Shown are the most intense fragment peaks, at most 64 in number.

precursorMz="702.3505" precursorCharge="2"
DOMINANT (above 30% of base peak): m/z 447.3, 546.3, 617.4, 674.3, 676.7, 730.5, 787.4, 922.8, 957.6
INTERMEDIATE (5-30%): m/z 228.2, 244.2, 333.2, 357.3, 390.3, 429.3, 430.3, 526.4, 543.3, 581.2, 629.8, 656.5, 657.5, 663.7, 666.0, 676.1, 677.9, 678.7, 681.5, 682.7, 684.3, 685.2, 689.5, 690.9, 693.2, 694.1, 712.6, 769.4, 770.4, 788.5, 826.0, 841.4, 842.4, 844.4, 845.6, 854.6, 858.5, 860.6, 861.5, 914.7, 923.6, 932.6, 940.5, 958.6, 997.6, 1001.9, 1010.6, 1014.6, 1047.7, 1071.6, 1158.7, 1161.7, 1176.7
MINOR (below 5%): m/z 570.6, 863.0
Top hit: NLEDAMIAVGGSAR 0.99
Modifications: none; Formula: C57H98N18O21S; Precursor mass error: -0.7 ppm; Bond coverage: 10 of 13; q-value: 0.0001; From protein: Uncharacterized protein (Tb10.6k15.1050, Q38A40); Position in protein: 471-484; Protein's organism: Trypanosoma brucei; Measured neutral mass: 1402.686 Da
Matched peaks: 333.2: y3 | 357.3: b3 | 390.3: y4 | 429.3: y5-H2O | 447.3: y5 | 526.4: b5-NH3 | 543.3: b5 | 546.3: y6 | 617.4: y7 | 674.3: b6 | 693.2: prec-H2O++ | 712.6: y8-H2O | 730.5: y8 | 769.4: b7-H2O | 770.4: b7-NH3 | 787.4: b7 | 788.5: b7 iso1 | 841.4: b8-NH3 | 842.4: b8-NH3 iso1 | 858.5: b8 | 861.5: y9 | 914.7: y10-H2O | 932.6: y10 | 940.5: b9-NH3 | 957.6: b9 | 958.6: b9 iso1 | 997.6: b10-NH3 | 1014.6: b10 | 1047.7: y11 | 1071.6: b11 | 1176.7: y12

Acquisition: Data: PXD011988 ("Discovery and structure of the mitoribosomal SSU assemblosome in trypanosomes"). Sample: Trypanosoma brucei brucei TREU927. Protein digestion was performed with trypsin. MS instrument: LTQ Orbitrap Elite. Expect fragment mass errors of up to 0.5 m/z.